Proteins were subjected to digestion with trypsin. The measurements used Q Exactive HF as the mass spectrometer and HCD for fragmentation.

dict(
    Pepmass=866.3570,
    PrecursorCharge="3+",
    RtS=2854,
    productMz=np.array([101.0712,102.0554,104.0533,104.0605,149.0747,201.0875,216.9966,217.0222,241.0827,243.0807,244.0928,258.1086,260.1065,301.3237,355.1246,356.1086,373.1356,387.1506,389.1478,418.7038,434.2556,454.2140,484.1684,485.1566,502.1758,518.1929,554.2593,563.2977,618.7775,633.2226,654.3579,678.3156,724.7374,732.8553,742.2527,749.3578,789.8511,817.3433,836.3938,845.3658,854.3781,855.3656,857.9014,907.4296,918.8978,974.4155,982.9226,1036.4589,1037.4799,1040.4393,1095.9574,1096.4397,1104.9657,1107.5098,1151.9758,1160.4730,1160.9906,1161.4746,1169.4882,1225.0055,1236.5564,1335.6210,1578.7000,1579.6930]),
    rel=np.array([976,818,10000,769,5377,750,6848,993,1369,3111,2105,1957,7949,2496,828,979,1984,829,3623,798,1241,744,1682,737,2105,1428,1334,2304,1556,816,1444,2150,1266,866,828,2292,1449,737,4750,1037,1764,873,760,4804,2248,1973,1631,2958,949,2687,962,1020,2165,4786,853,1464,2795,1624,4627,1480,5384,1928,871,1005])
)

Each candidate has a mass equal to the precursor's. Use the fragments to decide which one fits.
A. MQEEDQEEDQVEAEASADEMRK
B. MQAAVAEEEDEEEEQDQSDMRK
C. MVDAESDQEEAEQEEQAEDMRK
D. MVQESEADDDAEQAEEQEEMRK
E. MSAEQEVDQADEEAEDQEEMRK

Answer: A (MQEEDQEEDQVEAEASADEMRK). For the b and y ions, the match counts are 26 for A, 3 for B, 4 for C, 2 for D and 2 for E.

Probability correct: 99%
Explained peaks:
* 434.2556 = y3+
* 563.2977 = y4+
* 678.3156 = y5+
* 749.3578 = y6+
* 836.3938 = y7+
* 418.7038 = y7++
* 907.4296 = y8+
* 454.2140 = y8++
* 1036.4589 = y9+
* 1107.5098 = y10+
* 554.2593 = y10++
* 1236.5564 = y11+
* 618.7775 = y11++
* 1335.6210 = y12+
* 1578.7000 = y14+
* 789.8511 = y14++
* 854.3781 = y15++
* 918.8978 = y16++
* 982.9226 = y17++
* 1040.4393 = y18++
* 1104.9657 = y19++
* 1169.4882 = y20++
* 260.1065 = b2+
* 389.1478 = b3+
* 518.1929 = b4+
* 633.2226 = b5+
* 845.3658 = y15-H2O++
* 974.4155 = y17-NH3++
* 1095.9574 = y19-H2O++
* 1096.4397 = y19-NH3++
* 1160.4730 = y20-H2O++
* 1160.9906 = y20-NH3++
* 1225.0055 = y21-NH3++
* 243.0807 = b2-NH3+
* 201.0875 = int(EA)
* 244.0928 = int(DQ)
* 258.1086 = int(QE)
* 355.1246 = int(EDQ-H2O)
* 373.1356 = int(EDQ)
* 387.1506 = int(QEE)
* 502.1758 = int(QEED)
* 101.0712 = Imm-Q
* 102.0554 = Imm-E
* 104.0533 = Imm-M
* 1579.6930 = y14+ M+1